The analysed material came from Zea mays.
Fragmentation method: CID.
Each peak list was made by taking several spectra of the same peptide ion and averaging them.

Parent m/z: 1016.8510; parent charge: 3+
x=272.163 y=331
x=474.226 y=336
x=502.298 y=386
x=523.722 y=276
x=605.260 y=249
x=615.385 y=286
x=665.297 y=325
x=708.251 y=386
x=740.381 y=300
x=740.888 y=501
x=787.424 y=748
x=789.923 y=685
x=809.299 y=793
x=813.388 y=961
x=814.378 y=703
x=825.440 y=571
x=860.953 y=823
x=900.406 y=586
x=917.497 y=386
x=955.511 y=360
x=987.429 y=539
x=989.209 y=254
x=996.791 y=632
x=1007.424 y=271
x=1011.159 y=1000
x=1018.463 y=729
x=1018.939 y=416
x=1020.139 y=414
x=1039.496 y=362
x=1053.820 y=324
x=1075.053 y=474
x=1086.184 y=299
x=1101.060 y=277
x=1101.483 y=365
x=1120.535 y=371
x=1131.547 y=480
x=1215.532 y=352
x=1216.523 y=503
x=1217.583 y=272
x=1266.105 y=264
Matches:
- VVVGFIGDPAPADQLVAALNNSSPAGNSDPR: 90%
Elemental formula: C132H210N38O45
Calculated mass: 3047.5312 Da
Matched intensity: 44%
Bonds covered: 11 of 30
Ions assigned: y2 (272.163), y4 (474.226), b5 (502.298), b6 (615.385), b8 (787.424), y8 (813.388), y8 M+1 (814.378), y9 (900.406), b10 (955.511), y10 (987.429), parent-NH3^3+ (1011.159), y11 (1101.483), y23^2+ (1131.547), y12 (1215.532), y12 M+1 (1216.523), y25^2+ (1217.583)